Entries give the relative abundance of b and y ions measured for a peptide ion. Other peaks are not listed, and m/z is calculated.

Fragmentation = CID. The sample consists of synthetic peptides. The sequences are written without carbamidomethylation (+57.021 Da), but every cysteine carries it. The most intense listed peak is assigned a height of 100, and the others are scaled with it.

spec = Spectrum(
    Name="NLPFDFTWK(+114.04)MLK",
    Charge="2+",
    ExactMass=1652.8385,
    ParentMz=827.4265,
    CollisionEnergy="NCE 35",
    MZ=[391.237, 587.282, 632.311, 633.375, 665.337, 697.832, 713.863, 734.351, 754.374, 770.405, 819.455, 920.502, 1021.478, 1067.571, 1182.598, 1263.616, 1329.666, 1394.656, 1426.719, 1507.740],
    int=[3, 1, 1, 4, 6, 1, 100, 3, 2, 6, 13, 4, 2, 5, 4, 3, 1, 1, 15, 3],
    annotation=["y(3)", "b(5)", "b(9)^2+", "y(4)", "y(9)^2+", "b(10)^2+", "y(10)^2+", "b(6)", "b(11)^2+", "y(11)^2+", "y(5)", "y(6)", "b(8)", "y(7)", "y(8)", "b(9)", "y(9)", "b(10)", "y(10)", "b(11)"]
)

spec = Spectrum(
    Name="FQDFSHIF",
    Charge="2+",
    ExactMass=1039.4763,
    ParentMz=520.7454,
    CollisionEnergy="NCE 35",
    MZ=[166.086, 252.134, 276.134, 279.170, 381.664, 383.182, 391.161, 416.229, 438.206, 447.211, 503.261, 538.230, 625.262, 650.330, 762.321, 765.357, 875.405, 893.415],
    int=[26, 2, 43, 11, 10, 1, 23, 10, 68, 13, 57, 3, 3, 34, 15, 100, 41, 5],
    annotation=["y(1)", "y(4)^2+", "b(2)", "y(2)", "b(6)^2+", "y(6)^2+", "b(3)", "y(3)", "b(7)^2+", "y(7)^2+", "y(4)", "b(4)", "b(5)", "y(5)", "b(6)", "y(6)", "b(7)", "y(7)"]
)

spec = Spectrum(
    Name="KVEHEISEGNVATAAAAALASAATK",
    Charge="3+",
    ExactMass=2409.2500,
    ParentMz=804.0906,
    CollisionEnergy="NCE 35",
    MZ=[248.160, 319.198, 390.235, 476.740, 477.267, 494.272, 548.304, 559.314, 562.273, 611.807, 623.315, 644.367, 647.325, 661.388, 697.849, 701.388, 732.425, 733.368, 736.399, 768.886, 794.420, 823.431, 837.936, 839.923, 874.499, 875.442, 894.479, 931.984, 945.536, 952.473, 959.000, 967.503, 1009.495, 1011.019, 1016.573, 1027.529, 1046.537, 1082.056, 1092.051, 1117.621, 1123.538, 1132.579, 1141.585, 1188.658, 1222.606, 1293.643],
    int=[2, 5, 12, 1, 31, 1, 32, 1, 4, 15, 1, 2, 16, 24, 9, 1, 27, 44, 4, 48, 3, 1, 2, 54, 23, 69, 1, 74, 17, 2, 5, 100, 2, 52, 8, 2, 14, 25, 2, 8, 3, 19, 2, 6, 3, 2],
    annotation=["y(2)", "y(3)", "y(4)", "b(8)^2+", "y(5)", "b(4)", "y(6)", "y(13)^2+", "b(10)^2+", "b(11)^2+", "b(5)", "y(15)^2+", "b(12)^2+", "y(7)", "b(13)^2+", "y(16)^2+", "y(8)", "b(14)^2+", "b(6)", "b(15)^2+", "y(18)^2+", "b(7)", "y(19)^2+", "b(17)^2+", "y(10)", "b(18)^2+", "y(20)^2+", "b(19)^2+", "y(11)", "b(8)", "y(21)^2+", "b(20)^2+", "b(9)", "b(21)^2+", "y(12)", "y(22)^2+", "b(22)^2+", "b(23)^2+", "y(23)^2+", "y(13)", "b(10)", "b(24)^2+", "y(24)^2+", "y(14)", "b(11)", "b(12)"]
)

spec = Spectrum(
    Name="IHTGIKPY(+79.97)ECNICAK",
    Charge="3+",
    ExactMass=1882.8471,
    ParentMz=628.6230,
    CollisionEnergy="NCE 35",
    MZ=[251.150, 261.655, 325.703, 352.198, 374.229, 378.181, 409.219, 491.265, 495.744, 522.303, 560.265, 569.209, 605.308, 617.735, 640.281, 650.398, 681.783, 697.302, 738.325, 747.451, 753.844, 765.338, 766.836, 817.359, 833.859, 869.378, 885.889, 894.381, 1234.463],
    int=[15, 1, 1, 3, 1, 3, 2, 3, 1, 5, 1, 1, 2, 32, 2, 4, 10, 2, 1, 1, 2, 1, 26, 100, 2, 2, 2, 2, 6],
    annotation=["b(2)", "b(5)^2+", "b(6)^2+", "b(3)", "b(7)^2+", "y(3)", "b(4)", "y(4)", "b(8)^2+", "b(5)", "b(9)^2+", "y(8)^2+", "y(5)", "y(9)^2+", "b(10)^2+", "b(6)", "y(10)^2+", "b(11)^2+", "y(11)^2+", "b(7)", "b(12)^2+", "y(6)", "y(12)^2+", "y(13)^2+", "b(13)^2+", "b(14)^2+", "y(14)^2+", "y(7)", "y(9)"]
)

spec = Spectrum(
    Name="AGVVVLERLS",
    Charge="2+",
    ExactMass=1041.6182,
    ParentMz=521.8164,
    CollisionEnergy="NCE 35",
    MZ=[219.134, 228.134, 327.203, 358.719, 375.235, 408.253, 412.753, 426.271, 457.787, 469.295, 486.298, 504.278, 539.355, 617.362, 668.398, 716.430, 815.499, 824.499, 914.567, 937.583],
    int=[10, 15, 23, 1, 21, 6, 100, 29, 7, 76, 10, 94, 20, 60, 12, 53, 20, 43, 1, 13],
    annotation=["y(2)", "b(3)", "b(4)", "y(6)^2+", "y(3)", "y(7)^2+", "b(8)^2+", "b(5)", "y(8)^2+", "b(9)^2+", "y(9)^2+", "y(4)", "b(6)", "y(5)", "b(7)", "y(6)", "y(7)", "b(8)", "y(8)", "b(9)"]
)

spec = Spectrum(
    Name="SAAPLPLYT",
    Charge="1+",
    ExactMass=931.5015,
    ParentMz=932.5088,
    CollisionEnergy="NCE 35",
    MZ=[283.129, 440.250, 493.266, 537.303, 606.350, 650.387, 703.403, 774.440, 813.451],
    int=[3, 6, 85, 2, 1, 28, 100, 30, 77],
    annotation=["y(2)", "b(5)", "y(4)", "b(6)", "y(5)", "b(7)", "y(6)", "y(7)", "b(8)"]
)

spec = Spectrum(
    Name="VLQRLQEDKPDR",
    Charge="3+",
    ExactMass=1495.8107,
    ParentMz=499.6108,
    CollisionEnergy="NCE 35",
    MZ=[175.119, 213.160, 258.150, 315.664, 341.218, 369.735, 387.199, 515.294, 555.817, 578.807, 610.404, 630.321, 642.836, 661.857, 699.378, 738.462, 759.363, 867.505, 982.532, 1110.627],
    int=[10, 6, 9, 12, 1, 3, 33, 15, 3, 10, 4, 6, 100, 23, 40, 6, 6, 11, 12, 3],
    annotation=["y(1)", "b(2)", "y(4)^2+", "y(5)^2+", "b(3)", "b(6)^2+", "y(3)", "y(4)", "b(9)^2+", "y(9)^2+", "b(5)", "y(5)", "y(10)^2+", "b(11)^2+", "y(11)^2+", "b(6)", "y(6)", "b(7)", "b(8)", "b(9)"]
)

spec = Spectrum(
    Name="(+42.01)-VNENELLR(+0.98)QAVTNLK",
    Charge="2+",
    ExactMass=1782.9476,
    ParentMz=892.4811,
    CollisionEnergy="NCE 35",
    MZ=[260.197, 374.240, 385.172, 475.287, 499.215, 522.314, 574.356, 628.257, 643.377, 645.393, 655.341, 700.399, 741.341, 762.886, 773.452, 819.428, 821.942, 854.425, 930.537, 1011.511, 1043.621, 1139.569, 1156.705, 1210.606, 1285.747, 1309.675, 1399.790, 1410.722, 1524.765, 1637.849],
    int=[7, 22, 1, 100, 3, 2, 29, 44, 1, 28, 8, 6, 40, 4, 50, 11, 22, 59, 46, 4, 21, 17, 14, 52, 7, 47, 9, 9, 2, 11],
    annotation=["y(2)", "y(3)", "b(3)", "y(4)", "b(4)", "y(9)^2+", "y(5)", "b(5)", "y(11)^2+", "y(6)", "b(11)^2+", "y(12)^2+", "b(6)", "b(13)^2+", "y(7)", "b(14)^2+", "y(14)^2+", "b(7)", "y(8)", "b(8)", "y(9)", "b(9)", "y(10)", "b(10)", "y(11)", "b(11)", "y(12)", "b(12)", "b(13)", "b(14)"]
)

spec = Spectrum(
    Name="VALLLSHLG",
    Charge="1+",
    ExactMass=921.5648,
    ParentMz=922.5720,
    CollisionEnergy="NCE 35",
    MZ=[326.182, 397.281, 413.214, 510.365, 526.298, 597.397, 639.382, 734.456, 752.466, 823.504, 847.540],
    int=[5, 1, 6, 1, 5, 2, 4, 40, 4, 1, 100],
    annotation=["y(3)", "b(4)", "y(4)", "b(5)", "y(5)", "b(6)", "y(6)", "b(7)", "y(7)", "y(8)", "b(8)"]
)

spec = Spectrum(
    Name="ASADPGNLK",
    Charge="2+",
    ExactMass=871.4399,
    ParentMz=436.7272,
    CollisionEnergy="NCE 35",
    MZ=[147.113, 159.076, 230.114, 260.197, 264.661, 322.174, 345.140, 357.693, 374.240, 401.209, 431.261, 528.314, 613.258, 643.341, 714.378, 726.342, 801.410],
    int=[2, 29, 3, 6, 7, 1, 62, 10, 1, 22, 12, 100, 5, 39, 84, 4, 4],
    annotation=["y(1)", "b(2)", "b(3)", "y(2)", "y(5)^2+", "y(6)^2+", "b(4)", "y(7)^2+", "y(3)", "y(8)^2+", "y(4)", "y(5)", "b(7)", "y(6)", "y(7)", "b(8)", "y(8)"]
)

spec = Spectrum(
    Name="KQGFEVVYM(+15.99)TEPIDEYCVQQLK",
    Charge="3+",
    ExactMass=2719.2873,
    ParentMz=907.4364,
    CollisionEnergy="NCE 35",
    MZ=[260.197, 308.195, 314.182, 345.184, 388.255, 394.719, 461.251, 469.742, 476.250, 516.314, 534.263, 549.768, 590.293, 591.777, 600.292, 615.382, 648.319, 664.813, 689.362, 696.845, 713.340, 761.366, 769.882, 775.413, 788.430, 811.890, 827.395, 885.408, 891.916, 938.476, 951.493, 966.940, 973.448, 1016.474, 1053.463, 1066.008, 1067.519, 1098.529, 1102.998, 1130.529, 1167.027, 1182.546, 1199.577, 1204.063, 1231.056, 1232.574, 1287.598, 1295.630, 1296.604, 1328.619, 1392.683, 1425.672, 1521.725, 1538.756, 1622.773, 1653.783],
    int=[2, 1, 2, 1, 9, 2, 3, 6, 2, 17, 3, 10, 11, 8, 7, 29, 7, 20, 31, 100, 18, 22, 18, 42, 51, 14, 23, 66, 23, 41, 22, 20, 22, 4, 11, 7, 28, 18, 16, 6, 22, 50, 16, 4, 31, 22, 40, 8, 7, 71, 86, 2, 2, 3, 3, 1],
    annotation=["y(2)", "y(5)^2+", "b(3)", "b(6)^2+", "y(3)", "b(7)^2+", "b(4)", "y(7)^2+", "b(8)^2+", "y(4)", "y(8)^2+", "b(9)^2+", "b(5)", "y(9)^2+", "b(10)^2+", "y(5)", "y(10)^2+", "b(11)^2+", "b(6)", "y(11)^2+", "b(12)^2+", "y(12)^2+", "b(13)^2+", "y(6)", "b(7)", "y(13)^2+", "b(14)^2+", "y(14)^2+", "b(15)^2+", "y(7)", "b(8)", "y(15)^2+", "b(16)^2+", "y(16)^2+", "b(17)^2+", "y(17)^2+", "y(8)", "b(9)", "b(18)^2+", "y(18)^2+", "b(19)^2+", "y(9)", "b(10)", "y(19)^2+", "b(20)^2+", "y(20)^2+", "b(21)^2+", "y(10)", "y(21)^2+", "b(11)", "y(11)", "b(12)", "y(12)", "b(13)", "y(13)", "b(14)"]
)

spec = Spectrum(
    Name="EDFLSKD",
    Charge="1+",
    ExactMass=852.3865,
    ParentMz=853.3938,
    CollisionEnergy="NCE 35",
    MZ=[245.077, 262.140, 349.172, 392.145, 462.256, 505.229, 592.261, 609.324, 720.356, 724.351],
    int=[4, 8, 35, 75, 28, 35, 34, 100, 5, 20],
    annotation=["b(2)", "y(2)", "y(3)", "b(3)", "y(4)", "b(4)", "b(5)", "y(5)", "b(6)", "y(6)"]
)